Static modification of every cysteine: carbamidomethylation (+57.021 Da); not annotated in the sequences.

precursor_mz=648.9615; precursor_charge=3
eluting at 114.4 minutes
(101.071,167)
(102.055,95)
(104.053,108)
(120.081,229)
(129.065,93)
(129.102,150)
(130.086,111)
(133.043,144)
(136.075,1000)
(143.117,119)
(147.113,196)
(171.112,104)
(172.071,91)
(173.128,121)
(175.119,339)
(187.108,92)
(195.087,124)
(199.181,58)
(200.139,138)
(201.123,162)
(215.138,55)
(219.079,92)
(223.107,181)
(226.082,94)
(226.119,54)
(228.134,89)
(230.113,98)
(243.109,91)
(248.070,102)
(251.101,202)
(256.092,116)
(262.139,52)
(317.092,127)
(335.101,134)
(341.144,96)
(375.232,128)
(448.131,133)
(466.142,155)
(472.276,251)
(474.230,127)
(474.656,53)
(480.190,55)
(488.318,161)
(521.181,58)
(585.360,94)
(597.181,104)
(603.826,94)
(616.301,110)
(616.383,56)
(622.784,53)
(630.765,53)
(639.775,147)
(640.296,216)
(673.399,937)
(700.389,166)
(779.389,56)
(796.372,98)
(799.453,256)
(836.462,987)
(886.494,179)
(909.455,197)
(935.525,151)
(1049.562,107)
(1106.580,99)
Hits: {"CSSMMNQGNVYGQITVR": 0.99}
Chemical formula: C78H129N25O27S3; Bond coverage: 12 of 16; Protein: Large ribosomal subunit protein mL45 (MRPL45, Q9BRJ2); Position in protein: 199-215; Species: Homo sapiens; Precursor neutral mass: 1943.863 Da
Assigned peaks:
(101.071,167) "immonium Q"
(102.055,95) "unassigned"
(104.053,108) "immonium M"
(120.081,229) "unassigned"
(129.065,93) "unassigned"
(129.102,150) "unassigned"
(130.086,111) "unassigned"
(133.043,144) "a1"
(136.075,1000) "immonium Y"
(143.117,119) "unassigned"
(147.113,196) "unassigned"
(171.112,104) "unassigned"
(172.071,91) "internal-GN"
(173.128,121) "internal-TV-CO"
(175.119,339) "y1"
(187.108,92) "unassigned"
(195.087,124) "unassigned"
(199.181,58) "unassigned"
(200.139,138) "unassigned"
(201.123,162) "internal-TV"
(215.138,55) "internal-IT"
(219.079,92) "internal-SM"
(223.107,181) "unassigned"
(226.082,94) "unassigned"
(226.119,54) "unassigned"
(228.134,89) "unassigned"
(230.113,98) "unassigned"
(243.109,91) "internal-NQ"
(248.070,102) "b2"
(251.101,202) "unassigned"
(256.092,116) "unassigned"
(262.139,52) "unassigned"
(317.092,127) "b3-H2O"
(335.101,134) "b3"
(341.144,96) "unassigned"
(375.232,128) "y3"
(448.131,133) "b4-H2O"
(466.142,155) "b4"
(472.276,251) "unassigned"
(474.230,127) "unassigned"
(474.656,53) "unassigned"
(480.190,55) "unassigned"
(488.318,161) "y4"
(521.181,58) "unassigned"
(585.360,94) "unassigned"
(597.181,104) "b5"
(603.826,94) "unassigned"
(616.301,110) "unassigned"
(616.383,56) "y5"
(622.784,53) "unassigned"
(630.765,53) "unassigned"
(639.775,147) "unassigned"
(640.296,216) "unassigned"
(673.399,937) "y6"
(700.389,166) "unassigned"
(779.389,56) "unassigned"
(796.372,98) "unassigned"
(799.453,256) "unassigned"
(836.462,987) "y7"
(886.494,179) "unassigned"
(909.455,197) "unassigned"
(935.525,151) "y8"
(1049.562,107) "y9"
(1106.580,99) "unassigned"

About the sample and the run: Sample source (organism): Homo sapiens. Conditions of this sample: material: colorectal tissue, microdissected cells (FFPE); clinical group: normal mucosa. Digestion protease: trypsin. Peptide fragmentation: HCD.